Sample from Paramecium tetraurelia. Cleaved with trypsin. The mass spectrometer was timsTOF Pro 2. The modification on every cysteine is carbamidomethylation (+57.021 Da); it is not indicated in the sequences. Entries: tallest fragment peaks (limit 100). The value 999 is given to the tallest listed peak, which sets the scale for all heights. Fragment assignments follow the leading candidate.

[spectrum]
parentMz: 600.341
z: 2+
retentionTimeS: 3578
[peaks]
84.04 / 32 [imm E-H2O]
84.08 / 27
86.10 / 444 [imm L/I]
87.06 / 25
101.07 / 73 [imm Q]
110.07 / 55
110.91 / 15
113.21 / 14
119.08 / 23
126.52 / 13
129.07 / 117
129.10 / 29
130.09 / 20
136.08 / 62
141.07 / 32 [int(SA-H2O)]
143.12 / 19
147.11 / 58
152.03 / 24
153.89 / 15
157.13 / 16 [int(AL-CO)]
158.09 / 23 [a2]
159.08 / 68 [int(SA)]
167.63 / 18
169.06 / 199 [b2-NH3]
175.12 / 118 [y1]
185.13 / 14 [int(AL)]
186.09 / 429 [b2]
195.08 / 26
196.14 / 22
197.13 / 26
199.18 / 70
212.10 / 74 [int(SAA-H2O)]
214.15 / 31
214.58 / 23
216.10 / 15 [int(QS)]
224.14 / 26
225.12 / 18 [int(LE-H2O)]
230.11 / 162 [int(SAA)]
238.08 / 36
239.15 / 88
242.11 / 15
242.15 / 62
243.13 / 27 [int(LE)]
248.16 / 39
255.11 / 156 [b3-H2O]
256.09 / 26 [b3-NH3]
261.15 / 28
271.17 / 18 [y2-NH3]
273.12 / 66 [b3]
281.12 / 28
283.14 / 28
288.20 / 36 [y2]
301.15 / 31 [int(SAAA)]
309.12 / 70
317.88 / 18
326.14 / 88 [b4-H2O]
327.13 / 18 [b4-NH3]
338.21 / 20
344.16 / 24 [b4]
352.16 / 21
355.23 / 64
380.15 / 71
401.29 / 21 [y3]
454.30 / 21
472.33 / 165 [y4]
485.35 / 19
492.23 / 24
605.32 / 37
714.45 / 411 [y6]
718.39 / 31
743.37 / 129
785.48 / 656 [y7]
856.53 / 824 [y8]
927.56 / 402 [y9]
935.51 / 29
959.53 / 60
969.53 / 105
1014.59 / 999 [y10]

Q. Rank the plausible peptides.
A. GQSAAALEAILR
Assignment confidence: almost certain
Also possible: none

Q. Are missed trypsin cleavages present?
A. Missed sites: 0.

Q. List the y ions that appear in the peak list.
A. y1, y2, y3, y4, y6, y7, y8, y9 and y10.

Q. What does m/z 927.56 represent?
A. m/z 927.56, ion y9, the last 9 residues (AAALEAILR), charge 1+.